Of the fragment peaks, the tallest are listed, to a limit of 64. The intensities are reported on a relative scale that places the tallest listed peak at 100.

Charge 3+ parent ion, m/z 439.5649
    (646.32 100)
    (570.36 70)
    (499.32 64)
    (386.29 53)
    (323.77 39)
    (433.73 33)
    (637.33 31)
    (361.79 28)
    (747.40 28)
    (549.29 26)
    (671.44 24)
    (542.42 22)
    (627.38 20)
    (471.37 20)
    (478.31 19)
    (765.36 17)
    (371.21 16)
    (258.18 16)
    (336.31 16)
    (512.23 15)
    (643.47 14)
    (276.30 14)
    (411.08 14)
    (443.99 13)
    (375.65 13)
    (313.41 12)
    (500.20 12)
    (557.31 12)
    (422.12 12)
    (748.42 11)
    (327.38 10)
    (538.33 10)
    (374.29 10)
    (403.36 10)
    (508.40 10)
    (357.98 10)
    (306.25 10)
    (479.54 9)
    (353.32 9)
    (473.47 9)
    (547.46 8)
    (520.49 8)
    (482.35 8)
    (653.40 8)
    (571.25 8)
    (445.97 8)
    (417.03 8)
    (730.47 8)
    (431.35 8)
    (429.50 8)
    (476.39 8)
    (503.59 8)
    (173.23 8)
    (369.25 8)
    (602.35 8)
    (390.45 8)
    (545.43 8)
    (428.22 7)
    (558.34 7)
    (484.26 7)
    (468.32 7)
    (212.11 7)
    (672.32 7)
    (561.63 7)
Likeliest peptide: RTQLATPASDEK, probability 99%
Mods: none; Monoisotopic mass: 1315.6732 Da; Error: -0.2 ppm; Cleavages seen: 8 of 11; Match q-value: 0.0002
Annotation: b2 = 258.18, y2 = 276.30, y6 2+ = 323.77, b6 2+ = 336.31, b3-NH3 = 369.25, y7 2+ or y3-NH3 = 374.29, b3 = 386.29, precursor-H2O 3+ = 433.73, a4 = 471.37, y4 = 478.31, b4-NH3 = 482.35, b4 = 499.32, b4 isotope = 500.20, a5 = 542.42, y5 = 549.29, b5 = 570.36, b5 isotope = 571.25, y6 = 646.32, b6-H2O = 653.40, b6 = 671.44, b6 isotope = 672.32, y7 = 747.40, y7 isotope = 748.42

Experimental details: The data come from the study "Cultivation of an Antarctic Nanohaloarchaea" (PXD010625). Recorded for this sample: run type: fraction series; organism: Candidatus Nanohaloarchaeum antarcticus with Halorubrum lacusprofundi (enrichment co-culture); material: cells (whole cell protein extract); extract: SDS-PAGE gel slice, in-gel trypsin digest; fraction: gel slice 52-95 kDa. The protein sample was treated with trypsin for digestion. Recorded on Orbitrap Fusion Lumos. Low-resolution MS/MS; allow 0.5 m/z on fragment masses.